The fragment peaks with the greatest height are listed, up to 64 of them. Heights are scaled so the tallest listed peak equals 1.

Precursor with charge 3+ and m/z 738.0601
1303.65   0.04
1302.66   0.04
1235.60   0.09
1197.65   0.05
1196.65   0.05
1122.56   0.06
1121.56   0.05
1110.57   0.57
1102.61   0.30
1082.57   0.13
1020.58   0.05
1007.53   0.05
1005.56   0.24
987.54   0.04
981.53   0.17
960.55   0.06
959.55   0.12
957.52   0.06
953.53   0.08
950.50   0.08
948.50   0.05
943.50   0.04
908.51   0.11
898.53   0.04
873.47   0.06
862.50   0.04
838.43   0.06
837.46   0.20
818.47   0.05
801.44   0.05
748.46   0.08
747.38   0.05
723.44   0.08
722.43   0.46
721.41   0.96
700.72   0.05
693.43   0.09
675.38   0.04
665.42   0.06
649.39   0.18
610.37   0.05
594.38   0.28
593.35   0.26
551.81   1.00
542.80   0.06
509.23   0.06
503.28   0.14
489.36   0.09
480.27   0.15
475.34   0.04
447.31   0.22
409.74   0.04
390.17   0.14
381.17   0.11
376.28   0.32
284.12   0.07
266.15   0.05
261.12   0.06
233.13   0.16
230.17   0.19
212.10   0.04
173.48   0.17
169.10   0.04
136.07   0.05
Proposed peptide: [TMT6plex]-SYLQPYEPPADGAFAK[TMT6plex]
Posterior probability: 99%
Molecular formula: C98[13C]8H156N20[15N]2O29 | Theoretical neutral mass: 2211.1618 Da | Bond coverage: 13 of 15 | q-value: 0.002 | Observed mass: 2211.158 Da
Labelled peaks:
y9++	551.81
b4	721.41
b7	1110.57
y1	376.28
y9	1102.61
y3	594.38
b3	593.35
y8	1005.56
y2	447.31
intact tag	230.17
b6	981.53
int PY-CO	233.13
b2	480.27
y8++	503.28
int PYE	390.17
int PPAD	381.17
y7	908.51
a6	953.53
int PAD	284.12
int PPADGA	509.23
int PY	261.12
y4	665.42
y9-H2O++	542.80
int PPA	266.15
y15++	948.50
b5	818.47
immonium Y	136.07
b5-NH3	801.44
int PA	169.10
y8-H2O	987.54

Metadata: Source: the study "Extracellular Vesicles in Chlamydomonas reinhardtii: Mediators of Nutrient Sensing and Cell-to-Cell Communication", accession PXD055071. The specimen is from Chlamydomonas reinhardtii. Conditions of this sample: material: extracellular vesicles from culture medium. The protein sample was treated with trypsin for digestion. Acquisition: HCD on Orbitrap Fusion.